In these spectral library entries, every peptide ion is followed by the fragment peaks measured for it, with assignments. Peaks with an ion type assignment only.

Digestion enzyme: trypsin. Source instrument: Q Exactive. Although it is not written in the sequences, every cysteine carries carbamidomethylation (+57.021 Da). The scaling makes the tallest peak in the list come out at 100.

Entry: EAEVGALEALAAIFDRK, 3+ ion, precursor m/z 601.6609
102.055	74	a1
120.081	33	F immonium
129.102	13	y1-H2O
157.134	15	int. AL-CO
173.092	46	a2
183.077	51	b2-H2O
185.129	16	int. AL
201.087	40	b2
215.140	14	int. LE-CO
228.133	11	int. VGA
242.148	10	int. GAL
243.134	15	int. LE
303.214	49	y2
312.118	15	b3-H2O
314.171	28	int. ALE
330.130	10	b3
565.307	41	y4
678.389	17	y5
749.427	57	y6
820.471	100	y7
933.549	31	y8
1004.583	21	y9
1133.623	19	y10
1246.702	11	y11
Estimated confidence: very strong, 99%

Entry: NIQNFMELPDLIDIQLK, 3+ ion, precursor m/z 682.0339
101.071	28	Q immonium
102.055	22	E immonium
104.054	26	M immonium
120.081	44	F immonium
129.103	24	y1-H2O
130.086	14	y1-NH3
147.113	31	y1
200.140	66	a2
201.124	20	int. DL-CO
213.087	100	int. PD
228.134	18	b2
229.119	32	int. DL
234.124	14	int. NF-CO
242.150	26	int. IQ
243.108	12	int. QN
260.198	22	y2
261.090	13	int. ME
262.119	9	int. NF
326.173	57	int. LPD
342.204	17	int. DLI
356.194	19	b3
357.176	29	int. DIQ
370.247	17	y3-H2O
371.232	19	y3-NH3
388.258	9	y3
390.177	19	int. QNF
470.240	11	b4
501.339	33	y4
554.280	42	int. PDLID
616.366	50	y5
617.303	29	b5
729.452	43	y6
842.531	31	y7
957.559	23	y8
1054.602	39	y9
Estimated confidence: very strong, 99%